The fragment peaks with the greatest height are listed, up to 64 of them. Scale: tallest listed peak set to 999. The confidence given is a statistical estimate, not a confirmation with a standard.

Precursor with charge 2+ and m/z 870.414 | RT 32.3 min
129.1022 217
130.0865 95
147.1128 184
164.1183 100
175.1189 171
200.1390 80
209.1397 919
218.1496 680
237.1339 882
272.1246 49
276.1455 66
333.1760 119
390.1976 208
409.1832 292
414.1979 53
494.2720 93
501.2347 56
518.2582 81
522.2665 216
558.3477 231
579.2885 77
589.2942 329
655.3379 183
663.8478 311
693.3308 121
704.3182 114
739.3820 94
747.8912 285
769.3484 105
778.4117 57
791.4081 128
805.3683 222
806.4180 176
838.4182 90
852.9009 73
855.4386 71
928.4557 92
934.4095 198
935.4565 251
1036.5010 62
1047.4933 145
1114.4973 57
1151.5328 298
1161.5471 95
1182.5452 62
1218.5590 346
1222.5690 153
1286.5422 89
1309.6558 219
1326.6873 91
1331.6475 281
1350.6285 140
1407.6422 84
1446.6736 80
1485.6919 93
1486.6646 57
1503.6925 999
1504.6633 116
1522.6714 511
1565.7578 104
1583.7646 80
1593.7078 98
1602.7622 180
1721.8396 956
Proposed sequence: HVGDLGNLETDAQGN(deam)AK (confidence 99%)
Modified residues: deamidation on N15; Elemental formula: C71H114N22O29; Matched intensity: 72%; Bonds covered: 16 of 16; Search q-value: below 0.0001; Protein: Superoxide dismutase [Cu-Zn] (SMACR_05035, A0A8S9A5J0); Observed mass: 1738.813 Da; Order taken from the database: none
Fragment assignments:
y1: 147.1128
y2: 218.1496
y3: 333.1760
y4: 390.1976
y5: 518.2582
y6: 589.2942
y7: 704.3182
y8: 805.3683
y9: 934.4095
y10: 1047.4933
y11: 1161.5471
y12: 1218.5590
y13: 1331.6475
y14: 1446.6736
y15: 1503.6925
y16: 1602.7622
b2: 237.1339
b4: 409.1832
b5: 522.2665
b6: 579.2885
b7: 693.3308
b8: 806.4180
b9: 935.4565
b10: 1036.5010
b11: 1151.5328
b12: 1222.5690
b13: 1350.6285
b14: 1407.6422
b15: 1522.6714
b16: 1593.7078
y1-H2O: 129.1022
y1-NH3: 130.0865
y2-H2O: 200.1390
y5-NH3: 501.2347
y15-H2O: 1485.6919
y15-NH3: 1486.6646
b3-H2O: 276.1455
b15-H2O: 1504.6633
a2: 209.1397
a5: 494.2720
int VGD: 272.1246
int GNLE: 414.1979

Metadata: organism=Sordaria macrospora. Experimental condition: strain: R19027 (wild type); genotype: wild type; genome: PRJNA391581; material: mycelium; time: 7 days; medium: BMM liquid medium; method: trypsin digestion, pH 8. Cleaved with trypsin.